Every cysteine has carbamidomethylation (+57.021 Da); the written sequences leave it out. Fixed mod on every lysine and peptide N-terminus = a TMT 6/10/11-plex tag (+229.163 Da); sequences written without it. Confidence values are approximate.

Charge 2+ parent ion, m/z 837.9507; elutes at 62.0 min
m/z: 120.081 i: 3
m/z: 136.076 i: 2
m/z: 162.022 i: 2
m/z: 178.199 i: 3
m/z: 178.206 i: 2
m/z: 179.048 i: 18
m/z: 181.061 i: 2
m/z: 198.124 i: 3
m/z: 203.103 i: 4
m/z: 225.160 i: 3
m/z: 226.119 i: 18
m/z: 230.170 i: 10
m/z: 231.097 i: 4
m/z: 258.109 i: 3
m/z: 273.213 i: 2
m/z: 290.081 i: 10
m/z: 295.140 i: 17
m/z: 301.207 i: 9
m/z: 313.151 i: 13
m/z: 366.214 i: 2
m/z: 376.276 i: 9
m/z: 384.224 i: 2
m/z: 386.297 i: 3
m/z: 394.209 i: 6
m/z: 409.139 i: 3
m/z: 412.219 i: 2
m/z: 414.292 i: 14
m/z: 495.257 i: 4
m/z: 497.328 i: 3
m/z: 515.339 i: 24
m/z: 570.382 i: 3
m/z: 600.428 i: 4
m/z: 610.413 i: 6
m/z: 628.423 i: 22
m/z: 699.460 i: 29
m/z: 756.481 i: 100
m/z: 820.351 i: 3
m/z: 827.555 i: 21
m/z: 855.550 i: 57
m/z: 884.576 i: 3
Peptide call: AITIAGVPQSVTEC (confidence 0.99)
PTMs: only the fixed ones
Formula: C69[13C]4H124N17[15N]O24S
Error: +0.4 ppm
Share of listed intensity explained: 89%
Backbone bonds with an ion: 9 of 13
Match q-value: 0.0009
Protein's organism: Mus musculus
Termini: one end was not made by the enzyme
Residues the ladder does not order: P8-V11, T12-E13
Assignments: 179.048 = y1 | 198.124 = int. PQ-CO | 203.103 = int. TE-CO | 226.119 = int. PQ | 230.170 = tag ion | 231.097 = int. TE | 273.213 = a1 | 290.081 = y2-H2O | 295.140 = int. PQS-H2O | 301.207 = b1 | 313.151 = int. PQS | 386.297 = a2 | 409.139 = y3 | 412.219 = int. VPQS | 414.292 = b2 | 497.328 = b3-H2O | 515.339 = b3 | 600.428 = a4 | 610.413 = b4-H2O | 628.423 = b4 | 699.460 = b5 | 756.481 = b6 | 820.351 = y7 | 827.555 = a7 | 855.550 = b7

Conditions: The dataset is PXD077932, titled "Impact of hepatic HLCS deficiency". Taxon: Mus musculus. Sample details: run type: fraction series; material: liver; genotype: Hlcs floxed; time: 24 h fasted; tmt mix: eGFP-injected control and iCre-injected Hlcs liver knockout; fraction: 3. Peptides were produced with trypsin as the protease. Acquisition: HCD on Orbitrap Fusion Lumos.